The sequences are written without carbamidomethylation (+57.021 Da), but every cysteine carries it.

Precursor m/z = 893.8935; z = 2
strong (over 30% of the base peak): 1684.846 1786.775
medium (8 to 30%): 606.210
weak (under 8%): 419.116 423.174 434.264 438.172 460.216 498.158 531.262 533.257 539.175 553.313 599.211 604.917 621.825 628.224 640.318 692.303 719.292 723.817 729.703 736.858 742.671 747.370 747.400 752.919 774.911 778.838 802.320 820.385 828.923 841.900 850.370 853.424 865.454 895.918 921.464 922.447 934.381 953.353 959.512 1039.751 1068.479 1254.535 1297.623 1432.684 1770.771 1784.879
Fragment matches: y5+ 533.257, y6+ 747.400, y8+ 921.464, y9+ 1068.479, y13++ 778.838, b5+ 606.210, b6+ 719.292, b8+ 953.353, b10+ 1254.535, parent+ 1786.775
Best hit: TEMEDLM(+15.99)SSK(+86.04)DDVGK
Probability correct: 40%
Lower-ranked matches: none close

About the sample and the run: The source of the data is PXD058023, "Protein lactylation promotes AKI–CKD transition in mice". Taxon: Mus musculus. Experimental condition: material: kidney. The digest was prepared with trypsin. Mass spectrometer: timsTOF Pro. Peaks come from MaxQuant's processed lists, in which most multiply charged fragments are given as 1+.